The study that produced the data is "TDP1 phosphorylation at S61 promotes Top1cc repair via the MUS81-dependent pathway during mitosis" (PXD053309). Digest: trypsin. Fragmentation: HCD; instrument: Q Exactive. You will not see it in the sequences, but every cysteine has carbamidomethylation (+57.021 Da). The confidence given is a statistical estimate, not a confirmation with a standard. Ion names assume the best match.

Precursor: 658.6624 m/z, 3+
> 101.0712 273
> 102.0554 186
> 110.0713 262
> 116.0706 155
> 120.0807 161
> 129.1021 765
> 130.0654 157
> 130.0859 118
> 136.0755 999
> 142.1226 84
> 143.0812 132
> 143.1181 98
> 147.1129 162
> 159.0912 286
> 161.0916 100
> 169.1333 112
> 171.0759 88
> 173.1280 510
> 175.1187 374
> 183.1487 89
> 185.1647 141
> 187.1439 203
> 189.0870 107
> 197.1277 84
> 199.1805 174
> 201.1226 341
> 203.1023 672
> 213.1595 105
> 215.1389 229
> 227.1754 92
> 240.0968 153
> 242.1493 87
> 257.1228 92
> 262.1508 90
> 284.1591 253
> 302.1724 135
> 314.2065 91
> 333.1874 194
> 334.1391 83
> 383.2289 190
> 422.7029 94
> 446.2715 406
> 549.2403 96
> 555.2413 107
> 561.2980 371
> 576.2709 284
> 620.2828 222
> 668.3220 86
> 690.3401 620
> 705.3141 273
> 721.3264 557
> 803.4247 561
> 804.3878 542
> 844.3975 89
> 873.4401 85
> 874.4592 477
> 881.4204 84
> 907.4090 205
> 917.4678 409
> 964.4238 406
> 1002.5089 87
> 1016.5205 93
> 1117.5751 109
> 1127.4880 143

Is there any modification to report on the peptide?
Yes, record deamidation on Q12.

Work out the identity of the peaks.
690.3401 is y6, 803.4247 is y7, 874.4592 is y8, 446.2715 is y4, 175.1187 is y1, 561.2980 is y5, 101.0712 is Q immonium, 215.1389 is b2, 187.1439 is a2, 333.1874 is y3, 102.0554 is E immonium, 422.7029 is b7++, 262.1508 is y2, 844.3975 is b7, 197.1277 is b2-H2O

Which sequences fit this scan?
LTKEDEQQQALQ[Deamidated]DIASR
Confidence: secure, 99%

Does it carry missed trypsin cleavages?
1 (after K3).